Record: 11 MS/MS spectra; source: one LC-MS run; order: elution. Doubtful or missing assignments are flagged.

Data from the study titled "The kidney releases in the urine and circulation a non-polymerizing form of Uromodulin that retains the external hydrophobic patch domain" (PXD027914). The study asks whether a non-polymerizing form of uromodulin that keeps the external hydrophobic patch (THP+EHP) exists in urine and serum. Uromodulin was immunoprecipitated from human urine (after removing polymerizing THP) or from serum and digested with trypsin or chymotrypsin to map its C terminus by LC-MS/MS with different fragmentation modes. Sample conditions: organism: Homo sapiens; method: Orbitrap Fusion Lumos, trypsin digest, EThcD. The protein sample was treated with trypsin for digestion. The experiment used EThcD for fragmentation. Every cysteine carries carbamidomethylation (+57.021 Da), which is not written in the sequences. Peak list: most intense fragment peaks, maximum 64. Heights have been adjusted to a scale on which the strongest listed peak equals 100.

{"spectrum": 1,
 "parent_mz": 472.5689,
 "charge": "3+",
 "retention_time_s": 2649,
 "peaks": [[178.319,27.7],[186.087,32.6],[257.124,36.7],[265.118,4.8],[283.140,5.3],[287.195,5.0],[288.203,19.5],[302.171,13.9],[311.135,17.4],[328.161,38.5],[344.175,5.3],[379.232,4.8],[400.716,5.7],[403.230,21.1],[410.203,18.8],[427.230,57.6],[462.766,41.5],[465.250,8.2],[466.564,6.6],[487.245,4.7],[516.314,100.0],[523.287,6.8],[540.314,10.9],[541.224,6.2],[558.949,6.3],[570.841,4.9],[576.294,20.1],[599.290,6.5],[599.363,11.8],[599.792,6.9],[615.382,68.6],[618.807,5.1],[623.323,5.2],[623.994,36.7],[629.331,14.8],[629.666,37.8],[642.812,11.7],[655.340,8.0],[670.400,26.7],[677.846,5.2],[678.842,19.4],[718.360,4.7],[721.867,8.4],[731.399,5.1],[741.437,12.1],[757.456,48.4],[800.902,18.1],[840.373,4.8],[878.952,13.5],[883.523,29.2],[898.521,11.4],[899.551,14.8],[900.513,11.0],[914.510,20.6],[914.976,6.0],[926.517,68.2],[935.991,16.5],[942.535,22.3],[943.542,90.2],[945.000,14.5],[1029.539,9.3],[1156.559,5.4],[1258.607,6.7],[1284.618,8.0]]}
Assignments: 576.294 is y11²⁺, 618.807 is z12²⁺, 265.118 is b2 +YT, 541.224 is c5, 840.373 is c8 +DAL, 1258.607 is c12, 466.564 is parent-H2O³⁺
Peptide call: YTGSDDALAPLHR - 90%
Precursor error: +0.5 ppm
Measured neutral mass: 1414.685 Da
Looks chimeric with: ANAAVIDLR (2+), giving 186.087 is b2, 257.124 is b3, 288.203 is y2, 328.161 is b4, 403.230 is y3, 427.230 is b5, 516.314 is y4, 540.314 is b6, 615.382 is y5, 655.340 is b7, 757.456 is y7

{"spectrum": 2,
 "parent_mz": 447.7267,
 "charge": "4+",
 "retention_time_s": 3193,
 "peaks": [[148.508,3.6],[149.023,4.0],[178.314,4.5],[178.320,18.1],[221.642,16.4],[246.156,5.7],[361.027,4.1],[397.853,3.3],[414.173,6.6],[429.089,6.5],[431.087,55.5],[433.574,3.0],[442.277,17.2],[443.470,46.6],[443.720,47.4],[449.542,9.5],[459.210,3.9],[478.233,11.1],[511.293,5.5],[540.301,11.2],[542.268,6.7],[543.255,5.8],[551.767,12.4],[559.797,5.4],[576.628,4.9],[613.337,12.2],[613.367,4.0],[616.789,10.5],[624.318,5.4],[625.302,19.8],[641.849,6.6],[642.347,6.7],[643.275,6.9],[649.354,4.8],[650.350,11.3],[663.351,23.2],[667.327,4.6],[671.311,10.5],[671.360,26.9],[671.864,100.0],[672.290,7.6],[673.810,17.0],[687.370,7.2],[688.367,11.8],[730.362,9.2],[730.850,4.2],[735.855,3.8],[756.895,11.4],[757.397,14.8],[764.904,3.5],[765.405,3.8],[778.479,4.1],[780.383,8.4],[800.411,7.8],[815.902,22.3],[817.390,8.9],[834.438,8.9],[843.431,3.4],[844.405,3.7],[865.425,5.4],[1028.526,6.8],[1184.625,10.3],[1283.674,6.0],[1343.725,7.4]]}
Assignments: 246.156 is y2 +AR, 442.277 is y4 +PV, 221.642 is y4²⁺, 764.904 is y13²⁺, 540.301 is z5, 687.370 is z6 +F, 834.438 is z7 +F, 559.797 is z10²⁺ +QVG, 624.318 is z11²⁺ +E, 688.367 is z12²⁺ +K, 756.895 is z13²⁺ +H, 800.411 is z14²⁺ +S, 543.255 is b10²⁺, 616.789 is b11²⁺ +F, 673.810 is b12²⁺ +N, 449.542 is b12³⁺, 414.173 is c4, 542.268 is c5 +K, 671.311 is c6 +E, 478.233 is c9²⁺ +QVG, 551.767 is c10²⁺ +F, 625.302 is c11²⁺ +F, 730.850 is c13²⁺ +NP, 780.383 is c14²⁺ +V, 815.902 is c15²⁺ +A, 443.470 is parent-NH3⁴⁺, 443.720 is parent-NH3⁴⁺ isotope, 757.397 is z13²⁺ isotope, 765.405 is y13²⁺ isotope
Peptide call: DGSHKEQVGFFNPVAR - 99%
Precursor error: +1.5 ppm
Measured neutral mass: 1786.878 Da

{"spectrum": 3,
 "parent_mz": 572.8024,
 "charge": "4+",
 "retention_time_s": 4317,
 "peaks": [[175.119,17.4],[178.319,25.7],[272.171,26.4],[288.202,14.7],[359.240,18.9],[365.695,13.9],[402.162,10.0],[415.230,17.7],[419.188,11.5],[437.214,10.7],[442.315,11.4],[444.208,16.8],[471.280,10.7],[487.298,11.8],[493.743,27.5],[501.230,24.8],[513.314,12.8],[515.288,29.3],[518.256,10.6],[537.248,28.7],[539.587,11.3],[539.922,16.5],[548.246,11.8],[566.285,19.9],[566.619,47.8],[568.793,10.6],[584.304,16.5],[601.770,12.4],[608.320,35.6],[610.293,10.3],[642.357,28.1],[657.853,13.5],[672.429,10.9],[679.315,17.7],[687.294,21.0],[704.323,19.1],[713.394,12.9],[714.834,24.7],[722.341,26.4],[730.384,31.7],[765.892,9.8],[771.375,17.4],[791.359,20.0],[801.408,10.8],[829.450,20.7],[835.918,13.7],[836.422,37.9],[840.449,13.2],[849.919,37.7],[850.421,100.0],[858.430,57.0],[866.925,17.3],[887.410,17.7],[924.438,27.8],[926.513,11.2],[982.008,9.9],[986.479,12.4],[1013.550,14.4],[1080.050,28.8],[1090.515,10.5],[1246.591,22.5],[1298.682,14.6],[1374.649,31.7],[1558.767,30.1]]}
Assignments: 672.429 is y6, 442.315 is z4, 840.449 is z16²⁺, 982.008 is z19²⁺ +EPG, 539.587 is b16³⁺, 610.293 is c6, 866.925 is c17²⁺, 924.438 is c18²⁺ +D, 1080.050 is c21²⁺ +VLV, 539.922 is b16³⁺ isotope
Peptide call: HATEPGHVSTAM[Oxidation]PGNIVDVLVK - 90%
Precursor error: +7.6 ppm
Measured neutral mass: 2287.180 Da
Looks chimeric with: GGASEVGESIVDQQALR (3+), giving 175.119 is y1, 288.202 is y2, 359.240 is y3, 402.162 is b5, 487.298 is y4, 501.230 is b6, 687.294 is b8, 730.384 is y6, 829.450 is y7, 887.410 is b10, 986.479 is b11

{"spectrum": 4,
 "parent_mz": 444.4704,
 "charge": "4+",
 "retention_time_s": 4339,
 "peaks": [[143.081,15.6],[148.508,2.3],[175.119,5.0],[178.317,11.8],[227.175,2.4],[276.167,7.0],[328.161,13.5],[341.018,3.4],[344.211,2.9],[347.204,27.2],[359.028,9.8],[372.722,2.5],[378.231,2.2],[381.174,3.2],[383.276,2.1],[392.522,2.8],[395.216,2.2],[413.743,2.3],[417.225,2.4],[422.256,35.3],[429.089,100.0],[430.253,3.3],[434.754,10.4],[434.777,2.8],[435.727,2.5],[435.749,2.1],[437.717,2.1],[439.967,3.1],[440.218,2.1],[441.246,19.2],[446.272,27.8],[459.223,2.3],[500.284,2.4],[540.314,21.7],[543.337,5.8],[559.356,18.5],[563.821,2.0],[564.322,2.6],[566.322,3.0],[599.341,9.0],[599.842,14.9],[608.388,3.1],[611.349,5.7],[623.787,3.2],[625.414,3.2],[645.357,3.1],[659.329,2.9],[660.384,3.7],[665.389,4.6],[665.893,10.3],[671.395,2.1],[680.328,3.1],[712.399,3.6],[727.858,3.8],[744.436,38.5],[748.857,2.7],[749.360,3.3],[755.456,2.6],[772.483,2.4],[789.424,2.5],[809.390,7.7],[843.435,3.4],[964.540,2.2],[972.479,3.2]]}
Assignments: 175.119 is y1 +R, 392.522 is y9³⁺, 459.223 is z3 +HYR, 623.787 is z10²⁺, 680.328 is z11²⁺ +L, 748.857 is z12²⁺ +H, 417.225 is c3 +YVH, 843.435 is c7, 972.479 is c8 +E, 659.329 is c11²⁺ +LMT, 727.858 is c12²⁺ +H, 809.390 is c13²⁺ +Y, 439.967 is parent-H2O⁴⁺, 440.218 is parent-NH3⁴⁺, 749.360 is z12²⁺ isotope
Peptide call: YVHLSPEELMTHYR - 90%
Precursor error: +0.9 ppm
Measured neutral mass: 1773.852 Da

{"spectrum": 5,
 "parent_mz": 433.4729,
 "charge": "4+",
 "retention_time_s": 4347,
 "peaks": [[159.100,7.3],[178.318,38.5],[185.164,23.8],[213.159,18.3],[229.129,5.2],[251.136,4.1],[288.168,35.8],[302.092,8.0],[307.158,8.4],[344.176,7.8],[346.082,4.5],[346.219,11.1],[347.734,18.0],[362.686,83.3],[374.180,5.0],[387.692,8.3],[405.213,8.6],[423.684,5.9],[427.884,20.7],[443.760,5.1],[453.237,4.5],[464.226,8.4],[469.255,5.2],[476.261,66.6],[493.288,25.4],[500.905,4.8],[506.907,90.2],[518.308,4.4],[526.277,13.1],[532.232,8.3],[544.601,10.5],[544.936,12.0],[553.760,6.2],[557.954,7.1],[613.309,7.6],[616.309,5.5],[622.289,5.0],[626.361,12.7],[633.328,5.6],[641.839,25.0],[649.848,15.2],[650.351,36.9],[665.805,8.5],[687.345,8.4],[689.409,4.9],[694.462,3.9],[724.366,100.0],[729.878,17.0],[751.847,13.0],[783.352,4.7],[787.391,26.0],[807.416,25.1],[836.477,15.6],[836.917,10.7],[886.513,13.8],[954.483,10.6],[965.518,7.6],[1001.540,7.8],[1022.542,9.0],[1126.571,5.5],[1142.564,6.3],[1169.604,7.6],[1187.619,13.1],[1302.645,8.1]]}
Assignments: 374.180 is y5²⁺, 506.907 is y12³⁺, 544.601 is y13³⁺ +I, 159.100 is z1 +R, 423.684 is z6²⁺, 553.760 is z8²⁺ +LF, 622.289 is z9²⁺ +H, 665.805 is z10²⁺ +S, 751.847 is z12²⁺ +AT, 213.159 is b2 +VI, 626.361 is c6, 886.513 is c8 +LF, 443.760 is c8²⁺, 1001.540 is c9 +D, 1187.619 is c10 +W, 1302.645 is c11 +D, 729.878 is c12²⁺ +R, 787.391 is c13²⁺ +D, 185.164 is a2, 544.936 is y13³⁺ isotope
Peptide call: VIATSHLFDWDRDR - 99%
Precursor error: +5.1 ppm
Measured neutral mass: 1729.862 Da

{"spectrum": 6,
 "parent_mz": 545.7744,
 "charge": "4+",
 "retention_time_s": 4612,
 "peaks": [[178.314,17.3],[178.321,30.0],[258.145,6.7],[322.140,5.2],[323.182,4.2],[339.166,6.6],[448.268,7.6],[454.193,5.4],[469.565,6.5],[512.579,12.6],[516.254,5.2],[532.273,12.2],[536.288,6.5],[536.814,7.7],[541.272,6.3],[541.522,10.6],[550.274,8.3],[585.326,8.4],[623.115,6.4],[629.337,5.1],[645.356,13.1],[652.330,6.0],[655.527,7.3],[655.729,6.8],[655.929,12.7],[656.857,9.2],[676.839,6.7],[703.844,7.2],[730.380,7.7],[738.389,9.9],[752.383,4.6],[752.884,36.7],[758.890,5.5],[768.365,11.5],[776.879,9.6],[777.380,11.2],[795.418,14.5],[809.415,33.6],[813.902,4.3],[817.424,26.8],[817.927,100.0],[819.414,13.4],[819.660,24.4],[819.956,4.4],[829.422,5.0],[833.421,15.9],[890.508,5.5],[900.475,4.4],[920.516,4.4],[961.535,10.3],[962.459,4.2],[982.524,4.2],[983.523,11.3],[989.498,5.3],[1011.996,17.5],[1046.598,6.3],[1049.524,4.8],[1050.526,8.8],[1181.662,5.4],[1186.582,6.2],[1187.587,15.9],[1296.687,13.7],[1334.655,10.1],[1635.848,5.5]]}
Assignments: 532.273 is y4, 645.356 is y5 +L, 323.182 is y5²⁺, 516.254 is z4, 629.337 is z5 +L, 829.422 is z7 +AE, 813.902 is z14²⁺, 989.498 is z17²⁺ +LTH, 703.844 is b13²⁺, 469.565 is b13³⁺, 768.365 is b14²⁺ +E, 512.579 is b14³⁺, 550.274 is b15³⁺ +L, 676.839 is c12²⁺, 776.879 is c14²⁺ +AE, 833.421 is c15²⁺ +L, 962.459 is c17²⁺ +EE, 1011.996 is c18²⁺ +V, 541.272 is parent-H2O⁴⁺, 541.522 is parent-NH3⁴⁺, 777.380 is c14²⁺ isotope
Peptide call: EGLTHHISAQFNAELEEVR - 90%
Precursor error: +1.2 ppm
Measured neutral mass: 2179.068 Da

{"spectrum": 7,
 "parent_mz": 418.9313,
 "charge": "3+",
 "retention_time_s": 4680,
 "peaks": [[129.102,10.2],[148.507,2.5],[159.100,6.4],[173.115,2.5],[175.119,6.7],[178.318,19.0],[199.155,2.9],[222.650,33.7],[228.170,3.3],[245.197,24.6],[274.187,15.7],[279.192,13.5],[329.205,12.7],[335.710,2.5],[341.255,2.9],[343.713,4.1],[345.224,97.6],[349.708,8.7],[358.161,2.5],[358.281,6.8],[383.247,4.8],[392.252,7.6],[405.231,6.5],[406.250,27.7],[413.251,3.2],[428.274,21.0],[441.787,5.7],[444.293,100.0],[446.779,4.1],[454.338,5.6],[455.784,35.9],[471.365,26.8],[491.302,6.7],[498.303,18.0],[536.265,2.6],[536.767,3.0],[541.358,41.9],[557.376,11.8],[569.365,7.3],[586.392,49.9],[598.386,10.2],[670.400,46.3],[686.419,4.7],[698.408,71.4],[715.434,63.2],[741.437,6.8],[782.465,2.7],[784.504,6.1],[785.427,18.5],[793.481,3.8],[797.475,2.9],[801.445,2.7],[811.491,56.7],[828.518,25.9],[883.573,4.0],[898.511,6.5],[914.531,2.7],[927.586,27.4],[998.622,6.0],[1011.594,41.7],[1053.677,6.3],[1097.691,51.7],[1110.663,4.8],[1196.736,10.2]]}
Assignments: 175.119 is y1 +R, 274.187 is y2 +V, 345.224 is y3 +A, 173.115 is y3²⁺, 444.293 is y4 +V, 222.650 is y4²⁺, 557.376 is y5 +L, 279.192 is y5²⁺, 686.419 is y6 +E, 343.713 is y6²⁺, 801.445 is y7 +D, 914.531 is y8 +I, 159.100 is z1 +R, 329.205 is z3 +AV, 428.274 is z4 +V, 541.358 is z5 +L, 670.400 is z6 +E, 785.427 is z7 +D, 898.511 is z8 +I, 1011.594 is z9 +L, 1110.663 is z10 +V, 228.170 is b2 +KV, 341.255 is b3 +L, 454.338 is b4 +I, 569.365 is b5 +D, 698.408 is b6 +E, 349.708 is b6²⁺, 811.491 is b7 +L, 406.250 is b7²⁺, 455.784 is b8²⁺ +V, 491.302 is b9²⁺ +A, 245.197 is c2 +KV, 358.281 is c3 +L, 471.365 is c4 +I, 586.392 is c5 +D, 715.434 is c6 +E, 828.518 is c7 +L, 927.586 is c8 +V, 998.622 is c9 +A, 1097.691 is c10 +V, 793.481 is b7-H2O, 446.779 is b8-H2O²⁺, 413.251 is parent-NH3³⁺, 358.161 is int(IDE)
Peptide call: KVLIDELVAVR - 99%
Precursor error: +1.1 ppm
Measured neutral mass: 1253.772 Da

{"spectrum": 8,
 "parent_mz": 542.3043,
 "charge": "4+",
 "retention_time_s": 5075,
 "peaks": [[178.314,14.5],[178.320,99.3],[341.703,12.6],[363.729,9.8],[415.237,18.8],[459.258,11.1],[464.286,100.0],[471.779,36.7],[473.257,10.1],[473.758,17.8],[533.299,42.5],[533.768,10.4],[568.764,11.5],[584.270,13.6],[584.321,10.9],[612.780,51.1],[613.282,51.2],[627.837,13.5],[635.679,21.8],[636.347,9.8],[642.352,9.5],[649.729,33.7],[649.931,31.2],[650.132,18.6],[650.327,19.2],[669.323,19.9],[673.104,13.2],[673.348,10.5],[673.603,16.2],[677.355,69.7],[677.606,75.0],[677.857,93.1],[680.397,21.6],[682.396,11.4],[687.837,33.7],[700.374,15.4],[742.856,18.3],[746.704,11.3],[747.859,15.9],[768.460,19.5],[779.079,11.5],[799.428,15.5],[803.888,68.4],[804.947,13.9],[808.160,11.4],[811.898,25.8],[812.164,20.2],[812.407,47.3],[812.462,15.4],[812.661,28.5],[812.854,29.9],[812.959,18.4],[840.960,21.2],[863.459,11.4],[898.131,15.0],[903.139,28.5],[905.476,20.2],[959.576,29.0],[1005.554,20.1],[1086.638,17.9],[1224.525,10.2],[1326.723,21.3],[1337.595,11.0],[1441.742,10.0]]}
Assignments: 642.352 is y17³⁺, 363.729 is z6²⁺, 700.374 is z12²⁺, 840.960 is z15²⁺ +LPA, 905.476 is z16²⁺ +E, 680.397 is b6, 768.460 is c7, 1326.723 is c12, 1441.742 is c13 +D, 799.428 is c14²⁺ +R, 863.459 is c15²⁺ +Q
Peptide call: IQVELPADISDKDRQGILR - 90%
Precursor error: +3.5 ppm
Measured neutral mass: 2165.188 Da

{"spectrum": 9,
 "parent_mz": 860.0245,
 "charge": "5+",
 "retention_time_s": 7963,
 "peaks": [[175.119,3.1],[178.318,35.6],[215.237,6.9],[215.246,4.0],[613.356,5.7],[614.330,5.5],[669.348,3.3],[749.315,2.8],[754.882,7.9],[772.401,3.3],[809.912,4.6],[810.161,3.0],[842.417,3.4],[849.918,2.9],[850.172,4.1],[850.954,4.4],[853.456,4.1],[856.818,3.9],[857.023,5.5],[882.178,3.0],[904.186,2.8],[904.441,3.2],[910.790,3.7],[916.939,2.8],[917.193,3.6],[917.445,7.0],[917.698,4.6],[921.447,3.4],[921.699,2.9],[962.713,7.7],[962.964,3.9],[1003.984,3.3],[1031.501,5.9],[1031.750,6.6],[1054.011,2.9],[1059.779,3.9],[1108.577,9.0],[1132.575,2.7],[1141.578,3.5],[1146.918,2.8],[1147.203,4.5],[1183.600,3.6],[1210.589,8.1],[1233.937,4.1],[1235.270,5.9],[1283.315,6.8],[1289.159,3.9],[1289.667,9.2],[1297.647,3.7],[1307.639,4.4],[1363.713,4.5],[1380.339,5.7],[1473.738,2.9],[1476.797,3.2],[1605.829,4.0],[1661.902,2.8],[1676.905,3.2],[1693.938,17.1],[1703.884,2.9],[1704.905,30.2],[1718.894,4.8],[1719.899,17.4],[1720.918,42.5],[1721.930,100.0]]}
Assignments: 175.119 is y1 +R, 614.330 is y4 +YYL, 772.401 is y6 +SA, 669.348 is z5, 1307.639 is z23²⁺, 1183.600 is z31³⁺, 749.315 is c7, 842.417 is c15²⁺, 1233.937 is c34³⁺, 1380.339 is c37³⁺ +YYL
Peptide call: AMTSDPENRVPHLAFQPDSLSAHPILPIEACESAYYLR - 60%
Measured neutral mass: 4295.086 Da

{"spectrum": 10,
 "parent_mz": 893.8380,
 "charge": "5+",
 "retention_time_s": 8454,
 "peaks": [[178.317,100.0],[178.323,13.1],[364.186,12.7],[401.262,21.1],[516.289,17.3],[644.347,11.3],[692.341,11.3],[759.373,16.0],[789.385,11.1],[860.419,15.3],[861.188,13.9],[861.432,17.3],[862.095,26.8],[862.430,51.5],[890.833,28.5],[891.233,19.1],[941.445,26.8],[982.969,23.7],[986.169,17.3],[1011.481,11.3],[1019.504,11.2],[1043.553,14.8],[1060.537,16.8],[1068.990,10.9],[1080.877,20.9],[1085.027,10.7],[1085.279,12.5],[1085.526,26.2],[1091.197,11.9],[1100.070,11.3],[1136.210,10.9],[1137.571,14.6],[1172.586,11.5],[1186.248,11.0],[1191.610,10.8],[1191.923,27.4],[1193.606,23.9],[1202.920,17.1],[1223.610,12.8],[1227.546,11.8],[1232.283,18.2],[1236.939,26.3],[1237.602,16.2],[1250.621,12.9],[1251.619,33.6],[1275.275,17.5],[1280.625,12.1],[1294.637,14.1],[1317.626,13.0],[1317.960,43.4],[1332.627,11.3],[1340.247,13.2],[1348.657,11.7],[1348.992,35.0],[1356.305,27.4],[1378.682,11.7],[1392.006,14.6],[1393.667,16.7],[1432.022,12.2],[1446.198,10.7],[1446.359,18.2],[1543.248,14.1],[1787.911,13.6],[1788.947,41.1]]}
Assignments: 941.445 is y17²⁺, 1227.546 is z11, 982.969 is z18²⁺, 1011.481 is z19²⁺ +G, 1068.990 is z20²⁺ +D, 1136.210 is z31³⁺, 1202.920 is z33³⁺ +SI, 1317.626 is z36³⁺ +QDT, 1393.667 is z38³⁺ +LD, 862.095 is b23³⁺, 401.262 is c3 +NRL, 516.289 is c4 +D, 644.347 is c5 +Q, 759.373 is c6 +D, 860.419 is c7 +T, 1060.537 is c9 +SI, 692.341 is c11²⁺ +HW, 789.385 is c13²⁺ +HG, 1100.070 is c19²⁺, 1251.619 is c22²⁺ +MDG, 1250.621 is c35³⁺, 1348.657 is c37³⁺ +MY, 862.430 is b23³⁺ isotope, 1317.960 is z36³⁺ isotope, 1348.992 is c37³⁺ isotope
Peptide call: NRLDQDTSIHWHGIILPANMDGVPGLSFHGIAPDGMYEYK - 65%; or NRLDQDTSIHWHGILLPANMDGVPGLSFHGIAPDGMYEYK - 20%
Measured neutral mass: 4464.154 Da

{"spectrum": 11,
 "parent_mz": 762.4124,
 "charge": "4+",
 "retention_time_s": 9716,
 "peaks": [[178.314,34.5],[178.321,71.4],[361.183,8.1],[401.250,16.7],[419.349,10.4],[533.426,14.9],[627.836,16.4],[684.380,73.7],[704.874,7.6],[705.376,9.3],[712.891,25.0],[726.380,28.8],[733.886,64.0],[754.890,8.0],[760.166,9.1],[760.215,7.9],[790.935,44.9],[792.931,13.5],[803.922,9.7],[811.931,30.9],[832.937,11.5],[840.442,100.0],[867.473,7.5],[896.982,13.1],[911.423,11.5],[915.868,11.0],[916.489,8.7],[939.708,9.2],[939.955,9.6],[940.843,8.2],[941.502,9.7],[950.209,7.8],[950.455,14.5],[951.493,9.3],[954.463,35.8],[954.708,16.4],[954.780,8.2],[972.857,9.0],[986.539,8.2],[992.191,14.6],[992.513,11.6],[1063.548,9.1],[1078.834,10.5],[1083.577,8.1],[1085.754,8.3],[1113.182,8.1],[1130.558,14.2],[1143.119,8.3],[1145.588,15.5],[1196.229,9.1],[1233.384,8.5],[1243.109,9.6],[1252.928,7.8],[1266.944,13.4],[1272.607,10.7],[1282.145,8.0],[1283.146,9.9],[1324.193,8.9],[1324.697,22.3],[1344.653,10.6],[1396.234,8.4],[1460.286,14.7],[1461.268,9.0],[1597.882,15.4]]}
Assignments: 705.376 is y12²⁺, 733.886 is y13²⁺ +G, 811.931 is y15²⁺ +VG, 840.442 is y16²⁺ +G, 896.982 is y17²⁺ +L, 803.922 is z15²⁺, 1324.193 is z24²⁺, 972.857 is z27³⁺ +LGV, 627.836 is b11²⁺, 684.380 is b12²⁺ +L, 712.891 is b13²⁺ +G, 790.935 is b15²⁺ +VG, 401.250 is c4, 1597.882 is c15, 951.493 is c18²⁺ +GCS, 1282.145 is c24²⁺, 1324.697 is z24²⁺ isotope
Peptide call: NLGVRPMEMLLLGVGGCSNFDVVSILKK - 90%
Precursor error: +0.9 ppm
Measured neutral mass: 3045.620 Da